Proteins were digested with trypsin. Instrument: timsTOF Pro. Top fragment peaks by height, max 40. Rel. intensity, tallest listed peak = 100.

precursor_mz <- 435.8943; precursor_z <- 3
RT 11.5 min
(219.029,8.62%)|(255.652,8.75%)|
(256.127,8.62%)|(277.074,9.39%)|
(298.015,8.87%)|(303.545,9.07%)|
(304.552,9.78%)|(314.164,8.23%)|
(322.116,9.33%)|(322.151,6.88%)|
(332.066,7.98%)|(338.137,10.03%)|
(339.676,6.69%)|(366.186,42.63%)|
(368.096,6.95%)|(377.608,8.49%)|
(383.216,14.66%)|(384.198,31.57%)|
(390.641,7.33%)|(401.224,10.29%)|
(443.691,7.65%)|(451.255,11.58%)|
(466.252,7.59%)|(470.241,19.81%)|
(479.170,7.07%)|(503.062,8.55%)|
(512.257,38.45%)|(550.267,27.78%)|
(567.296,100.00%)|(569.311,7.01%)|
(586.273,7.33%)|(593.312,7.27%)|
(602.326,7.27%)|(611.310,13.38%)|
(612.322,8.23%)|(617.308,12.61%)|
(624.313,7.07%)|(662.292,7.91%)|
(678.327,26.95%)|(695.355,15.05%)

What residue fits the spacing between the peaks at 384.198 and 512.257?
The match is glutamine (Q): gap 128.059, residue mass 128.059.

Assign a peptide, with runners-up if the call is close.
HFVQVQPSHAR, 0.99

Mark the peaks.
383.216 is y3; 470.241 is y4; 567.296 is y5; 695.355 is y6; 384.198 is b3; 512.257 is b4; 550.267 is y5-NH3; 678.327 is y6-NH3; 339.676 is y6-NH3^2; 366.186 is b3-H2O; 593.312 is b5-H2O; 322.151 is int(PSH)